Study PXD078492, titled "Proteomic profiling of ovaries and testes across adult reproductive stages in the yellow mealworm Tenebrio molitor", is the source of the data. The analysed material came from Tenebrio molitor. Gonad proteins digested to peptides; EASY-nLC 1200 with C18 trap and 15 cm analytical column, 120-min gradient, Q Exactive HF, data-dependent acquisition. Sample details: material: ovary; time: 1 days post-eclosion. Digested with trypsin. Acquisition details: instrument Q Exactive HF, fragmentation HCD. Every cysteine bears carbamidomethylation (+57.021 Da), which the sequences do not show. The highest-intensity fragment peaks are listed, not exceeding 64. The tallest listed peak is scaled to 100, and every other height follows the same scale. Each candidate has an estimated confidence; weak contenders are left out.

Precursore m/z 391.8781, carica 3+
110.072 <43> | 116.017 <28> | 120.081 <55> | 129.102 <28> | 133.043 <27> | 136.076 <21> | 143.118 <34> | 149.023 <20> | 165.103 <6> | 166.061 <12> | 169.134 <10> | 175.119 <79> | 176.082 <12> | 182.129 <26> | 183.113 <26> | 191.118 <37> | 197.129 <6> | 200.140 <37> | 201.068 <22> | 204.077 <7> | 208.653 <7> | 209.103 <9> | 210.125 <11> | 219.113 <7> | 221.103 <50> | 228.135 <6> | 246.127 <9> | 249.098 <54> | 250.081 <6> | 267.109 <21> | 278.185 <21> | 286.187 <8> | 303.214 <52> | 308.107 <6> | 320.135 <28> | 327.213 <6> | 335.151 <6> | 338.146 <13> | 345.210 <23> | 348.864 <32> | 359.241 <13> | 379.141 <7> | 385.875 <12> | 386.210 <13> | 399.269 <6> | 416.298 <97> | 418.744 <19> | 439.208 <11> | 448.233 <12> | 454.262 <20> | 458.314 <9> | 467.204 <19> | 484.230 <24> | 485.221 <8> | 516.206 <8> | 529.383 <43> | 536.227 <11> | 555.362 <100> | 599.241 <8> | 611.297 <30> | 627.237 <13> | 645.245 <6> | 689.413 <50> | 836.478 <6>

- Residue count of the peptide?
  9 residues.

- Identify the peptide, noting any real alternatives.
  * EHAFCILKR (prob. 99%)

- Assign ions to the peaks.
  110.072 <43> [immonium H] | 116.017 <28> [unknown] | 120.081 <55> [immonium F] | 129.102 <28> [unknown] | 133.043 <27> [immonium C(cam)] | 136.076 <21> [unknown] | 143.118 <34> [unknown] | 149.023 <20> [unknown] | 165.103 <6> [unknown] | 166.061 <12> [unknown] | 169.134 <10> [unknown] | 175.119 <79> [y1] | 176.082 <12> [unknown] | 182.129 <26> [unknown] | 183.113 <26> [unknown] | 191.118 <37> [int. AF-CO] | 197.129 <6> [unknown] | 200.140 <37> [y3-NH3++] | 201.068 <22> [unknown] | 204.077 <7> [unknown] | 208.653 <7> [y3++] | 209.103 <9> [int. HA] | 210.125 <11> [unknown] | 219.113 <7> [int. AF] | 221.103 <50> [unknown] | 228.135 <6> [unknown] | 246.127 <9> [unknown] | 249.098 <54> [b2-H2O] | 250.081 <6> [unknown] | 267.109 <21> [b2] | 278.185 <21> [unknown] | 286.187 <8> [y2-NH3] | 303.214 <52> [y2] | 308.107 <6> [int. FC] | 320.135 <28> [b3-H2O] | 327.213 <6> [unknown] | 335.151 <6> [unknown] | 338.146 <13> [b3] | 345.210 <23> [y5++] | 348.864 <32> [y8+++] | 359.241 <13> [unknown] | 379.141 <7> [int. AFC] | 385.875 <12> [precursor-H2O+++] | 386.210 <13> [precursor-H2O+++ iso1] | 399.269 <6> [y3-NH3] | 416.298 <97> [y3] | 418.744 <19> [y6++] | 439.208 <11> [unknown] | 448.233 <12> [unknown] | 454.262 <20> [y7++] | 458.314 <9> [unknown] | 467.204 <19> [b4-H2O] | 484.230 <24> [unknown] | 485.221 <8> [unknown] | 516.206 <8> [int. HAFC] | 529.383 <43> [y4] | 536.227 <11> [unknown] | 555.362 <100> [unknown] | 599.241 <8> [unknown] | 611.297 <30> [unknown] | 627.237 <13> [b5-H2O] | 645.245 <6> [b5] | 689.413 <50> [y5] | 836.478 <6> [y6]